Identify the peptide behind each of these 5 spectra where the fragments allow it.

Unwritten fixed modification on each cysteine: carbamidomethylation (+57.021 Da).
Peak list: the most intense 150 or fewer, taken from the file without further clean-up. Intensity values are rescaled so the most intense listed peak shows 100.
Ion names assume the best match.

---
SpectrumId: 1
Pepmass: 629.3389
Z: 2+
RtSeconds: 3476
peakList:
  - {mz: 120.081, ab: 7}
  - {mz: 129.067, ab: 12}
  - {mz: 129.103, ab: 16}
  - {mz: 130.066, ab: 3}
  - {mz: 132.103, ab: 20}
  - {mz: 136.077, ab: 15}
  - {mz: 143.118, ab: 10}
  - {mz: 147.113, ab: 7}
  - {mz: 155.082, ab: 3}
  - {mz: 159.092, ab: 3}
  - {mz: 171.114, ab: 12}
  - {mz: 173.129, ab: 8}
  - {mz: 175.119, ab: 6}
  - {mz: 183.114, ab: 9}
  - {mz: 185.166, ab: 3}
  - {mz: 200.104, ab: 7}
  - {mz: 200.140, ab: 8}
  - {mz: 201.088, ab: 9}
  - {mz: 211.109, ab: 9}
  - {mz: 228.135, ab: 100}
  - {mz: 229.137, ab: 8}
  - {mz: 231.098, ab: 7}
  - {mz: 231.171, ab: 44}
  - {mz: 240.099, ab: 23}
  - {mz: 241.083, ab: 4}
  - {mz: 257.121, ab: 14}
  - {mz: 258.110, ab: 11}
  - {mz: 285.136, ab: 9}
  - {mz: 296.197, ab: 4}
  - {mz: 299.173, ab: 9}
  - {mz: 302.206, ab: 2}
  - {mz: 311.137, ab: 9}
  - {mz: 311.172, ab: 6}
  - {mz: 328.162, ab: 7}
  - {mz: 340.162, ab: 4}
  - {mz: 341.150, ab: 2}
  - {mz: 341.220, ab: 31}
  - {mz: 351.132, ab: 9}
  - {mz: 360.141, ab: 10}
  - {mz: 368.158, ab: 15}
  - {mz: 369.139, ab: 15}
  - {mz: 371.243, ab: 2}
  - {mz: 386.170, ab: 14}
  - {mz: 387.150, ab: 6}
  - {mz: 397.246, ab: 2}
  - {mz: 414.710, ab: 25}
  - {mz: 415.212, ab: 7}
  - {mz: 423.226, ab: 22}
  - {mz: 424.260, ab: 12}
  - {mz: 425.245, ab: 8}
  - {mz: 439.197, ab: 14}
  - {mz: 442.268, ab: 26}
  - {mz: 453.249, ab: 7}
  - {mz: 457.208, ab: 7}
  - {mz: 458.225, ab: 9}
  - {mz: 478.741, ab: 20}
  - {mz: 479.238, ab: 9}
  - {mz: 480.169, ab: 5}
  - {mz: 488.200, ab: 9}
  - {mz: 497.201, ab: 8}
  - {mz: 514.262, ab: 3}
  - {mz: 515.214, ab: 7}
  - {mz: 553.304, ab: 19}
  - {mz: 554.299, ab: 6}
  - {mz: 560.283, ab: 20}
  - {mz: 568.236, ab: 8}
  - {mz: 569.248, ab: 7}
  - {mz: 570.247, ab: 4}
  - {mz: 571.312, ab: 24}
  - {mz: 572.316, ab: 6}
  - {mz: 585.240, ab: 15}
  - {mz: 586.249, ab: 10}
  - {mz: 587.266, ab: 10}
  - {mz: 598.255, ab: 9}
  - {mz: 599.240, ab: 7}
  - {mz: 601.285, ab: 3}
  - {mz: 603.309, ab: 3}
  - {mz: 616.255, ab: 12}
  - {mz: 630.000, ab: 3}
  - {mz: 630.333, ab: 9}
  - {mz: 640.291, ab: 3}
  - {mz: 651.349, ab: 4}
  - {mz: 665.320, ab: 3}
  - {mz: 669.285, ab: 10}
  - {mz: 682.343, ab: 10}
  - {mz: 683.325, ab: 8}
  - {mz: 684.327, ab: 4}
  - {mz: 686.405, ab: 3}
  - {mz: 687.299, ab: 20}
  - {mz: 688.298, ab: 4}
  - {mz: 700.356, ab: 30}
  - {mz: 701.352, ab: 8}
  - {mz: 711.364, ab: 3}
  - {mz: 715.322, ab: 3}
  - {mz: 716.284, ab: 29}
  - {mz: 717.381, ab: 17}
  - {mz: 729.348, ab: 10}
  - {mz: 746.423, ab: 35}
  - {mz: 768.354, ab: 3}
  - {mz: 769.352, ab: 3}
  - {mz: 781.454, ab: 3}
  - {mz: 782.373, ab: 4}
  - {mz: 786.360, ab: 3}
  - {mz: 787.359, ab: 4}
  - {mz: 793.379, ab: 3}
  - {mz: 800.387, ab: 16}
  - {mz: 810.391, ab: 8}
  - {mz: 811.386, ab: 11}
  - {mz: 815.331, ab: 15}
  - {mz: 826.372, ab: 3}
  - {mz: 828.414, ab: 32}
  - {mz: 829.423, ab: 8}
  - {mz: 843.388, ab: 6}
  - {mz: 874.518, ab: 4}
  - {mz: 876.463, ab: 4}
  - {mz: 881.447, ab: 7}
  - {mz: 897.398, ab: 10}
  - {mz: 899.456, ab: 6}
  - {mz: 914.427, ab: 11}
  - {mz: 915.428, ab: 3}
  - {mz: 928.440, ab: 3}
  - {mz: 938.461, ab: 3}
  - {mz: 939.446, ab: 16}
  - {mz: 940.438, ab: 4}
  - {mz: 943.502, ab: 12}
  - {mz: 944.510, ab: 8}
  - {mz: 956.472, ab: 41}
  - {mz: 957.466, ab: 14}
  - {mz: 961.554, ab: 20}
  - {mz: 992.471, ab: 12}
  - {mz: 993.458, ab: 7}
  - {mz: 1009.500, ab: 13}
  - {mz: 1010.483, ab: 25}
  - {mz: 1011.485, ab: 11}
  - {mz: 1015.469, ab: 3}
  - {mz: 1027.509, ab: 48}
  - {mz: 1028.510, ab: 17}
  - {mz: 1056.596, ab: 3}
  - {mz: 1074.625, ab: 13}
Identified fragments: 132.103 is y1, 143.118 is int AV-CO, 171.114 is int AV, 200.104 is int QA, 200.140 is a2, 211.109 is b2-NH3, 228.135 is b2, 229.137 is b2 13C, 231.098 is int TE, 231.171 is y2, 240.099 is int EQ-H2O, 258.110 is int EQ, 299.173 is int QAV, 302.206 is y3, 328.162 is int QQA, 341.220 is b3, 360.141 is int TEE, 368.158 is int EQQ-H2O, 369.139 is int EEQ-H2O, 386.170 is int EQQ, 387.150 is int EEQ, 424.260 is b4-H2O, 425.245 is b4-NH3, 442.268 is b4, 457.208 is int EQQA, 458.225 is int NITE, 488.200 is int TEEQ, 515.214 is int EEQQ, 553.304 is b5-H2O, 571.312 is b5, 572.316 is b5 13C, 682.343 is b6-H2O, 683.325 is b6-NH3, 684.327 is b6-NH3 13C, 700.356 is b6, 811.386 is b7-NH3, 828.414 is b7, 829.423 is b7 13C, 899.456 is y8-H2O, 938.461 is b8-H2O, 939.446 is b8-NH3, 956.472 is b8, 1009.500 is b9-H2O, 1010.483 is b9-NH3, 1011.485 is b9-NH3 13C, 1027.509 is b9, 1028.510 is b9 13C
Best hit: LNITEEQQAVL - high

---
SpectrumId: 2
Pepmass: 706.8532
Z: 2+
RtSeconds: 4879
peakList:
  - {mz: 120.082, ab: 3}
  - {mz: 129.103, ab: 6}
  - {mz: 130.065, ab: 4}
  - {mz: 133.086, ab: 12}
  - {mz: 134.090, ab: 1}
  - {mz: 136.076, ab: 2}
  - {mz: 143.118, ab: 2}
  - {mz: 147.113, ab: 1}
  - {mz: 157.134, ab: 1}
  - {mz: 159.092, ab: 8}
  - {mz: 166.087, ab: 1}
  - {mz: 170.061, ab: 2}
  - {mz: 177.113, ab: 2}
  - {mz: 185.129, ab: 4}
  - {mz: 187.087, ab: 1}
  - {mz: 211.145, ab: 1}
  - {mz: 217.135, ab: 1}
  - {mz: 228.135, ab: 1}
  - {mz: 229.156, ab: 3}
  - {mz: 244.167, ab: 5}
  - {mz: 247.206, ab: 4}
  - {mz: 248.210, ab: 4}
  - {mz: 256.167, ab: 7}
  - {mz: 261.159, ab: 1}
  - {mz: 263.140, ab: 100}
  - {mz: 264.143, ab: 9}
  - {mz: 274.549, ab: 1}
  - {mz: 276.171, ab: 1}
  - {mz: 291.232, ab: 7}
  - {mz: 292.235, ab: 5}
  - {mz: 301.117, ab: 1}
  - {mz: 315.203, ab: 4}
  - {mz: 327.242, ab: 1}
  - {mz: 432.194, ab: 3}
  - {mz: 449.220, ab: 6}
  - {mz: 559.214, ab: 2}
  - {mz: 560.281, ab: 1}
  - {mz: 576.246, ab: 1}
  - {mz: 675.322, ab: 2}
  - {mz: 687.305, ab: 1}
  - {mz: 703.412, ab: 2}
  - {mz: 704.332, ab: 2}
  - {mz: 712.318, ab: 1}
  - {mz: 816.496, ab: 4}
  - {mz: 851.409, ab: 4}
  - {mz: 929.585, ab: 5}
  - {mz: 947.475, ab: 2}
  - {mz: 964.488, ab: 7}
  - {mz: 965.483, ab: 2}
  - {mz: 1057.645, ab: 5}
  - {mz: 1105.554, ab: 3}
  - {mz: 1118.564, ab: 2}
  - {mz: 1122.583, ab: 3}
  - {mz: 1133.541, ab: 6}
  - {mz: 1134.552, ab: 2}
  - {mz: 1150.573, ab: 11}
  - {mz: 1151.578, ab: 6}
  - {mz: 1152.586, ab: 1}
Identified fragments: 120.082 is immonium F, 159.092 is immonium W, 166.087 is y1, 261.159 is int FL, 263.140 is y2, 264.143 is y2 13C, 276.171 is b2, 449.220 is y3, 687.305 is b6-NH3, 704.332 is b6, 851.409 is b7, 947.475 is b8-NH3, 964.488 is b8, 1122.583 is a9, 1133.541 is b9-NH3, 1134.552 is b9-NH3 13C, 1150.573 is b9, 1151.578 is b9 13C, 1152.586 is b9 13C2
Best hit: FKEANNFLWPF - medium

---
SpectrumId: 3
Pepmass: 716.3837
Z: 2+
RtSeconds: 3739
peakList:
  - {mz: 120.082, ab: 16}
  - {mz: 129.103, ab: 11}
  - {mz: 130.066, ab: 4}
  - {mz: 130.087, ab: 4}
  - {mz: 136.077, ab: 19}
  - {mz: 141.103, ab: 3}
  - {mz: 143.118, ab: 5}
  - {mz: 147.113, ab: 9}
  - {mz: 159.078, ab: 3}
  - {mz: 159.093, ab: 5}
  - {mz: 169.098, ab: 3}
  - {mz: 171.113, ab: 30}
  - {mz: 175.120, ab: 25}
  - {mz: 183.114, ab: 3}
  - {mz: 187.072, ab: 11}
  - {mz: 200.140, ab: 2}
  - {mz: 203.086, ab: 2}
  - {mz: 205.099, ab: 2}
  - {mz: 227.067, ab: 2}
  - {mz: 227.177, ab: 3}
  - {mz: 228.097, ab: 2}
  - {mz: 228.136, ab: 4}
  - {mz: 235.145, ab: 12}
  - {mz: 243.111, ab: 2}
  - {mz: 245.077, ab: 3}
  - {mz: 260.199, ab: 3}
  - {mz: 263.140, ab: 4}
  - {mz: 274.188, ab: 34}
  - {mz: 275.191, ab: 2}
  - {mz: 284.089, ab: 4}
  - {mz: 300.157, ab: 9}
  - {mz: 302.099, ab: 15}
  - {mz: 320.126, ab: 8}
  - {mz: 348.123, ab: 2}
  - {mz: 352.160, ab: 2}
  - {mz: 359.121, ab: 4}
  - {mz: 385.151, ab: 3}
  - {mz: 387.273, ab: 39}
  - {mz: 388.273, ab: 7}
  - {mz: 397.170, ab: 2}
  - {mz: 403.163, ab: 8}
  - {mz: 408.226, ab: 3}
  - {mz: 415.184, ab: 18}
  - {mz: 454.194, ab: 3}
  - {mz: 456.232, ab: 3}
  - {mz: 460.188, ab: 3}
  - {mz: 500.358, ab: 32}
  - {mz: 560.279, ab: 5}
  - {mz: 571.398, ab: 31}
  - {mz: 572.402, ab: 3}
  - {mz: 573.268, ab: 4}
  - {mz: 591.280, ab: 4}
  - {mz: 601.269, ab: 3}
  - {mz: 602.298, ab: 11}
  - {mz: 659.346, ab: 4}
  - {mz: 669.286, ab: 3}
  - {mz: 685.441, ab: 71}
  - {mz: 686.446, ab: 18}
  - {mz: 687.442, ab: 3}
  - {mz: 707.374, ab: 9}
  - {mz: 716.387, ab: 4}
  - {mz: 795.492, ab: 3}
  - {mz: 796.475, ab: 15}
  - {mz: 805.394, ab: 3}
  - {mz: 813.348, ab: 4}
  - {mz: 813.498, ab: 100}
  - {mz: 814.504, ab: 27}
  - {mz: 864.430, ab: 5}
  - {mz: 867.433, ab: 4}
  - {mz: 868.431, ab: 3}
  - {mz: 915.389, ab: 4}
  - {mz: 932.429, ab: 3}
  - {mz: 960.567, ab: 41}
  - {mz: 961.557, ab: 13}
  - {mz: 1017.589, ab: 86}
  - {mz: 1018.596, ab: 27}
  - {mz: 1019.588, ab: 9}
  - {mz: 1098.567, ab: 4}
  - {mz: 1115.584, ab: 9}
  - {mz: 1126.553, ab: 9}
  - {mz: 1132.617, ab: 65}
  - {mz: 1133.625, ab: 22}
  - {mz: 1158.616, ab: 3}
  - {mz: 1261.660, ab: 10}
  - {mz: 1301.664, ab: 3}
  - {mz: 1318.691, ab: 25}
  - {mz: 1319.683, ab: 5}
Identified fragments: 120.082 is immonium F, 143.118 is a2, 159.078 is int GE-CO, 171.113 is b2, 175.120 is y1, 187.072 is int GE, 205.099 is int GF, 227.067 is int ED-H2O, 227.177 is int IL, 243.111 is int QN, 245.077 is int ED, 274.188 is y2, 275.191 is y2 13C, 284.089 is int GED-H2O, 300.157 is b3, 302.099 is int GED, 320.126 is int DGF, 359.121 is int GEDG, 387.273 is y3, 388.273 is y3 13C, 397.170 is b4-H2O, 415.184 is b4, 454.194 is b5-H2O, 500.358 is y4, 571.398 is y5, 572.402 is y5 13C, 601.269 is b6-H2O, 685.441 is y6, 686.446 is y6 13C, 716.387 is prec++, 796.475 is y7-NH3, 813.498 is y7, 814.504 is y7 13C, 915.389 is b9-NH3, 960.567 is y8, 1017.589 is y9, 1018.596 is y9 13C, 1115.584 is y10-NH3, 1132.617 is y10, 1133.625 is y10 13C, 1261.660 is y11, 1301.664 is y12-NH3, 1318.691 is y12, 1319.683 is y12 13C
Best hit: LGEDGFQNAILVR - medium

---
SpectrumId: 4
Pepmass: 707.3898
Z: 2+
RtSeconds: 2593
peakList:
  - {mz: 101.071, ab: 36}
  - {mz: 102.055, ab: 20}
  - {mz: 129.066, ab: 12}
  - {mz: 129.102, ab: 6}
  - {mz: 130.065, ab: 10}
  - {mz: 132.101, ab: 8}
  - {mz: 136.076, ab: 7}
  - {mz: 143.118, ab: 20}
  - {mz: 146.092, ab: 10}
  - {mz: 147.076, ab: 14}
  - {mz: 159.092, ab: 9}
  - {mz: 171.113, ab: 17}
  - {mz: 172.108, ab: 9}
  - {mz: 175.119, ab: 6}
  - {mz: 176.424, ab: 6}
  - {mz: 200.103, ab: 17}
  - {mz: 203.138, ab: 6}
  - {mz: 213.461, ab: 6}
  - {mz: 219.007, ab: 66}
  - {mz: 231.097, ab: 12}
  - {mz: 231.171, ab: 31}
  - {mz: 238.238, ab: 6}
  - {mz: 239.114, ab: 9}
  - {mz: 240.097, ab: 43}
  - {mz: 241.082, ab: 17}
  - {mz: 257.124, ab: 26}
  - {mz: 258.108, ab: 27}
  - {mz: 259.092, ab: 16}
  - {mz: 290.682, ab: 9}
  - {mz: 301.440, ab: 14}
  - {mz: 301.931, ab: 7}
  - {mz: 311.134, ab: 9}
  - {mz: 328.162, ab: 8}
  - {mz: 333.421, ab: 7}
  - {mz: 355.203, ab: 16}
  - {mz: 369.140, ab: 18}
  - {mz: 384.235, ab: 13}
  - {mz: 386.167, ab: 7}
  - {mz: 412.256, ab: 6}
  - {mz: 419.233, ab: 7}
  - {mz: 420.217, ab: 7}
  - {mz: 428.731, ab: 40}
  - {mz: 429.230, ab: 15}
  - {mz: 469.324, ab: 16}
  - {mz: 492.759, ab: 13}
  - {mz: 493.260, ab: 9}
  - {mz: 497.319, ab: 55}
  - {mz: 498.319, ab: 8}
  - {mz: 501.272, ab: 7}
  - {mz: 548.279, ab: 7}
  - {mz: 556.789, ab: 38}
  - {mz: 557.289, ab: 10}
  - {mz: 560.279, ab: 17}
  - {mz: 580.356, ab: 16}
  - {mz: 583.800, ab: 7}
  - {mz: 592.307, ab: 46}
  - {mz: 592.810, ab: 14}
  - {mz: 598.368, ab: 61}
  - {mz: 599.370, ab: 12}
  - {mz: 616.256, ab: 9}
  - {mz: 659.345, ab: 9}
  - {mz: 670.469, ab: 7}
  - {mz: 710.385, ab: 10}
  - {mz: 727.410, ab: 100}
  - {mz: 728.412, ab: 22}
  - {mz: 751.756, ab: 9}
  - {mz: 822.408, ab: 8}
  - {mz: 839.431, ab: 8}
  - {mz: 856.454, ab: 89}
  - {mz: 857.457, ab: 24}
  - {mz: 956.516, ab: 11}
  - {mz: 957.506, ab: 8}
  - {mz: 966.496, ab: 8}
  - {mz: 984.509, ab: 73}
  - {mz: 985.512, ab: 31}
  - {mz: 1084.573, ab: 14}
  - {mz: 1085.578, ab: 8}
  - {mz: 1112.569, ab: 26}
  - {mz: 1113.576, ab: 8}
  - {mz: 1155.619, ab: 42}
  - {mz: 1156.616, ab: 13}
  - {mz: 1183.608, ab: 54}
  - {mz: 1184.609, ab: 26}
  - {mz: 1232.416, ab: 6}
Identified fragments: 101.071 is immonium Q, 102.055 is immonium E, 132.101 is y1, 143.118 is int AV-CO, 171.113 is int AV, 172.108 is int QA-CO, 200.103 is int QA, 231.097 is int TE, 231.171 is y2, 240.097 is int EQ-H2O, 241.082 is int EE-H2O, 257.124 is int QQ, 258.108 is int EQ, 259.092 is int EE, 328.162 is int QQA, 355.203 is b6-H2O++, 384.235 is b3, 386.167 is int EQQ, 412.256 is y4-H2O, 420.217 is b7-NH3++, 428.731 is b7++, 429.230 is b7++ 13C, 469.324 is a4, 492.759 is b8++, 493.260 is b8++ 13C, 497.319 is b4, 498.319 is b4 13C, 548.279 is b9-NH3++, 556.789 is b9++, 557.289 is b9++ 13C, 580.356 is b5-H2O, 583.800 is b10-NH3++, 592.307 is b10++, 592.810 is b10++ 13C, 598.368 is b5, 599.370 is b5 13C, 710.385 is b6-NH3, 727.410 is b6, 728.412 is b6 13C, 839.431 is b7-NH3, 856.454 is b7, 857.457 is b7 13C, 956.516 is a8, 966.496 is b8-H2O, 984.509 is b8, 985.512 is b8 13C, 1084.573 is a9, 1085.578 is a9 13C, 1112.569 is b9, 1113.576 is b9 13C, 1155.619 is a10, 1156.616 is a10 13C, 1183.608 is b10, 1184.609 is b10 13C
Best hit: RLNITEEQQAVL - high

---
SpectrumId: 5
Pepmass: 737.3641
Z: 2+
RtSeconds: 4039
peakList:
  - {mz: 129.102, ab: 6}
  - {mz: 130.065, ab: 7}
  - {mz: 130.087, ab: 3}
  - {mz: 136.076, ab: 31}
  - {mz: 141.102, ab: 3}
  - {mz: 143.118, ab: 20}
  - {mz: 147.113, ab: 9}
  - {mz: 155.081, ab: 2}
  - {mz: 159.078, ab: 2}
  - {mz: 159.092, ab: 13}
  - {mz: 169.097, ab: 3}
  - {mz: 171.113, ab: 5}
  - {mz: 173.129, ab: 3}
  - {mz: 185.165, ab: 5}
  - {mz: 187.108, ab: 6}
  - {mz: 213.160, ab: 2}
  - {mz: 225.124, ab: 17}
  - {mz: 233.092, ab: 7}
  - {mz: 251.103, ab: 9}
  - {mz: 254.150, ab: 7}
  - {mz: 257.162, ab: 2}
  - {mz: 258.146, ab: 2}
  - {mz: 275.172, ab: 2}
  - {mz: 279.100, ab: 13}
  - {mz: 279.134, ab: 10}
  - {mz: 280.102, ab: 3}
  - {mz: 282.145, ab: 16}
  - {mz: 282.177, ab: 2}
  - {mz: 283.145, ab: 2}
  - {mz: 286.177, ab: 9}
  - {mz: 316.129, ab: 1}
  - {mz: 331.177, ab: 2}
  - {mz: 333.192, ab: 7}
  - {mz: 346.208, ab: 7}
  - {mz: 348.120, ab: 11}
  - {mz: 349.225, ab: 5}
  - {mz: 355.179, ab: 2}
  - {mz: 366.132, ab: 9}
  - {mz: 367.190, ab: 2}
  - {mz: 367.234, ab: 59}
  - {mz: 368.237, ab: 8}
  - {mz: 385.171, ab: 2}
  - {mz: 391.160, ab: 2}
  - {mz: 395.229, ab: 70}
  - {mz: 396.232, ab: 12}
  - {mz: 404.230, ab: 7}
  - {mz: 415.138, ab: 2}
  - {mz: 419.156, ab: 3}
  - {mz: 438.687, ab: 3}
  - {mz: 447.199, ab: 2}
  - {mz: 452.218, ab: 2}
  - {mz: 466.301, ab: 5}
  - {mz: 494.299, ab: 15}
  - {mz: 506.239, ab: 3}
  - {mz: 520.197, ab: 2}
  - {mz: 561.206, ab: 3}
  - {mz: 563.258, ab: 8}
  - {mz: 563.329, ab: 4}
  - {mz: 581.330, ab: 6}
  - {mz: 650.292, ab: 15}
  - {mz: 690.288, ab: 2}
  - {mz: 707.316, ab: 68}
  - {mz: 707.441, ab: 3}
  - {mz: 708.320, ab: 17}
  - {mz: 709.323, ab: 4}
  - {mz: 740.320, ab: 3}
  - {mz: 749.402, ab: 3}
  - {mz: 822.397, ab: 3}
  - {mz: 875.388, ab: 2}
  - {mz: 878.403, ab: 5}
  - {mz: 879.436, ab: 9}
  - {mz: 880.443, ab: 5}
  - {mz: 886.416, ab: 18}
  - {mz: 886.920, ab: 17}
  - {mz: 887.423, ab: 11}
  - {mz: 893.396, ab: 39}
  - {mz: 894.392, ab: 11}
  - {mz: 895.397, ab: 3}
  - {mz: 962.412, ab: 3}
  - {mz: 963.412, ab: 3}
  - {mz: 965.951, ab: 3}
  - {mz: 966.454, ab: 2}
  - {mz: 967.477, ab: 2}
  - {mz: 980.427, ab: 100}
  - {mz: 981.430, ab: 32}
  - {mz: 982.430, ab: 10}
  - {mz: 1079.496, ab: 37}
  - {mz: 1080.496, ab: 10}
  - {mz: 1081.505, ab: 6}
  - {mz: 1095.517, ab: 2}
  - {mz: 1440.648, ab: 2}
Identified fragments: 129.102 is y1-H2O, 130.087 is y1-NH3, 143.118 is int GI-CO, 147.113 is y1, 159.092 is immonium W, 169.097 is int VS-H2O, 171.113 is int GI, 185.165 is int IV-CO, 187.108 is int VS, 213.160 is int IV, 225.124 is b2, 254.150 is a3, 257.162 is y2-H2O, 258.146 is y2-NH3, 275.172 is y2, 282.145 is b3, 346.208 is y3, 367.234 is a4, 368.237 is a4 13C, 395.229 is b4, 396.232 is b4 13C, 438.687 is y8-NH3++, 447.199 is y8++, 466.301 is a5, 494.299 is b5, 506.239 is y4, 563.258 is y5, 581.330 is b6, 650.292 is y6, 690.288 is y7-NH3, 707.316 is y7, 708.320 is y7 13C, 709.323 is y7 13C2, 749.402 is b7-H2O, 875.388 is y8-H2O, 893.396 is y8, 894.392 is y8 13C, 895.397 is y8 13C2, 962.412 is y9-H2O, 963.412 is y9-H2O 13C, 980.427 is y9, 981.430 is y9 13C, 982.430 is y9 13C2, 1079.496 is y10, 1080.496 is y10 13C, 1081.505 is y10 13C2
Best hit: LQ(-17.03)GIVSWGSGCAQK - medium

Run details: Sample from Mus musculus. The study maps the proximity interactome of EML1, a gene linked to subcortical heterotopia, and how it changes with the heterotopia-associated T243A mutation. Neuro2A cells expressing BioID-tagged wild-type EML1 or EML1 T243A, or untransfected control cells, were labelled with biotin, and biotinylated proteins were enriched on streptavidin and identified by LC-MS/MS in three independent sets. The digestion used trypsin. Instrument used: Q Exactive. Fragmentation used: HCD.